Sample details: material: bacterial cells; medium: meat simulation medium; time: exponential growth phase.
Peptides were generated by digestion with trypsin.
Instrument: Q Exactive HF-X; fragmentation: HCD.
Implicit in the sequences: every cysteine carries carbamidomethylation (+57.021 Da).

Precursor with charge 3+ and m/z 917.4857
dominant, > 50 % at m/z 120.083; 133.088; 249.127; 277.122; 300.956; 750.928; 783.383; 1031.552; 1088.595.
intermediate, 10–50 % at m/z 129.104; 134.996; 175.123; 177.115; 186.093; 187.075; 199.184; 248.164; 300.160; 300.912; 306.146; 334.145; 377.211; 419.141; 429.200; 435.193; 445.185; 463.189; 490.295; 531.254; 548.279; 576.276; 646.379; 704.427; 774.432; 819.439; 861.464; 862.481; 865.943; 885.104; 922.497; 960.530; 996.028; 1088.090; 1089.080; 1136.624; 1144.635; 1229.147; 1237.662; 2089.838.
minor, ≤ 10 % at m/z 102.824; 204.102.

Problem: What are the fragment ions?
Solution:
120.083 F immonium
129.104 y1-H2O+
187.075 internal-EG
248.164 y2+
249.127 a2+
277.122 b2+
300.160 internal-GEL
306.146 a3+
334.145 b3+
377.211 y3+
435.193 a4+
445.185 b4-H2O+
463.189 b4+
490.295 y4+
548.279 a5+
576.276 b5+
704.427 y6+
865.943 y15++
922.497 y16++
996.028 y17++
1031.552 y18++
1088.090 y19++
1088.595 y19++ M+1
1136.624 y10+
1144.635 y20++
1229.147 y22-NH3++
1237.662 y22++

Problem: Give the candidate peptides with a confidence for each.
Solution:
* FEGELIAFITNNHQGLFDTIIETK: near certain, 99%